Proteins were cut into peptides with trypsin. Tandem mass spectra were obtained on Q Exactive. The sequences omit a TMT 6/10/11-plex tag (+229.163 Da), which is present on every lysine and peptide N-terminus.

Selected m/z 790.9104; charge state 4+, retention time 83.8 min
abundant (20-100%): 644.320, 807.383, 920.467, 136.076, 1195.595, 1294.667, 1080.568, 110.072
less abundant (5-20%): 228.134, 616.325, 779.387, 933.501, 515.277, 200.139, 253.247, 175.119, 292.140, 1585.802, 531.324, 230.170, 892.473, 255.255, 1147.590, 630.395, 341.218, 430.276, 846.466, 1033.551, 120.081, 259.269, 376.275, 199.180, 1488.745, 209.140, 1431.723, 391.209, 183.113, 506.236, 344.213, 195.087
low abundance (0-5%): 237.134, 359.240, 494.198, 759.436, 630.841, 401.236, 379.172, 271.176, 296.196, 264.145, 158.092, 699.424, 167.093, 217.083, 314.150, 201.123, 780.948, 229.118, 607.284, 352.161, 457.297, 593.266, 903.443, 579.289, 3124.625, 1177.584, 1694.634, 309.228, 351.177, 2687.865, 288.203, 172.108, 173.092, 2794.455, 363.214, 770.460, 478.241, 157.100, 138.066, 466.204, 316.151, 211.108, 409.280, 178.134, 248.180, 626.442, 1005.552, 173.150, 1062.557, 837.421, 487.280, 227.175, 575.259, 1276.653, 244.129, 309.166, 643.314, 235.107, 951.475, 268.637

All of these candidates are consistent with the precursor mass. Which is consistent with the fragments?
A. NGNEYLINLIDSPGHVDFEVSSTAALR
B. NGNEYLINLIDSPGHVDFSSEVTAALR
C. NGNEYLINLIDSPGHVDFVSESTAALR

B = NGNEYLINLIDSPGHVDFSSEVTAALR.

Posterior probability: 99%
Fragment annotation: imm. H (110.072) | imm. F (120.081) | imm. Y (136.076) | y1-NH3 (158.092) | int(GH-CO) (167.093) | int(TA) (173.092) | y1 (175.119) | int(VT-H2O) (183.113) | int(GH) (195.087) | int(LI-CO) (199.180) | int(IN-CO) (200.139) | int(VT) (201.123) | int(HV-CO) (209.140) | int(SE) (217.083) | int(LI) (227.175) | int(IN) (228.134) | int(ID) (229.118) | whole tag (230.170) | int(FS) (235.107) | int(HV) (237.134) | int(TAA) (244.129) | y2-NH3 (271.176) | y2 (288.203) | int(PGH) (292.140) | int(IDS) (316.151) | int(LIN) (341.218) | b1 (344.213) | int(HVD) (352.161) | y3 (359.240) | int(SPGH) (379.172) | int(PGHV) (391.209) | b2 (401.236) | y4 (430.276) | a3 (487.280) | int(PGHVD) (506.236) | b3 (515.277) | y5 (531.324) | a4 (616.325) | y6 (630.395) | b4 (644.320) | y7 (759.436) | a5 (779.387) | b5 (807.383) | y8 (846.466) | a6 (892.473) | b6-NH3 (903.443) | b6 (920.467) | y9 (933.501) | a7 (1005.552) | b7 (1033.551) | y10-H2O (1062.557) | y10 (1080.568) | b8 (1147.590) | y11-H2O (1177.584) | y11 (1195.595) | y12-H2O (1276.653) | y12 (1294.667) | y13 (1431.723) | y14 (1488.745) | y15 (1585.802)